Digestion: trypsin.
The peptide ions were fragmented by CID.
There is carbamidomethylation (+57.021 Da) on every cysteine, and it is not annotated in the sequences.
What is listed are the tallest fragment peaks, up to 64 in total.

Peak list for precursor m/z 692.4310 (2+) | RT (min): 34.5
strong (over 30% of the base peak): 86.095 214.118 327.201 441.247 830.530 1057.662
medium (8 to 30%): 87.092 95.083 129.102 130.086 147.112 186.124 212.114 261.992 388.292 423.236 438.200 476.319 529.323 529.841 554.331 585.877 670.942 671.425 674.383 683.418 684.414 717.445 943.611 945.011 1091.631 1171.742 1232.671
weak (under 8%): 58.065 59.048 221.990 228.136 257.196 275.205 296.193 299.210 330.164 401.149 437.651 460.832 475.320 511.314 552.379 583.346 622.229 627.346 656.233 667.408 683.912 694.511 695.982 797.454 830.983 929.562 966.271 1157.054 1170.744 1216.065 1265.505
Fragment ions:
* 147.112 = y1
* 275.205 = y2
* 388.292 = y3
* 475.320 = y4
* 717.445 = y6
* 830.530 = y7
* 943.611 = y8
* 1057.662 = y9
* 1170.744 = y10
* 585.877 = y10²⁺
* 214.118 = b2
* 327.201 = b3
* 441.247 = b4
* 554.331 = b5
* 667.408 = b6
* 129.102 = y1-H2O
* 130.086 = y1-NH3
* 257.196 = y2-H2O
* 423.236 = b4-H2O
* 1091.631 = b10-H2O
* 186.124 = a2
* 299.210 = a3
* 683.418 = parent-H2O²⁺
* 683.912 = parent-NH3²⁺
* 330.164 = internal-ELS
* 86.095 = immonium L/I
* 684.414 = parent-NH3²⁺+i
Candidates, best first:
* (+43.01)-GILNILELSLKK: 90%
PTMs: carbamylation on the N-terminus; Calculated mass: 1382.8497 Da; Bond coverage: 9 of 11; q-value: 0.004; Measured neutral mass: 1382.847 Da; Order taken from the database: G1-I2, E7-L8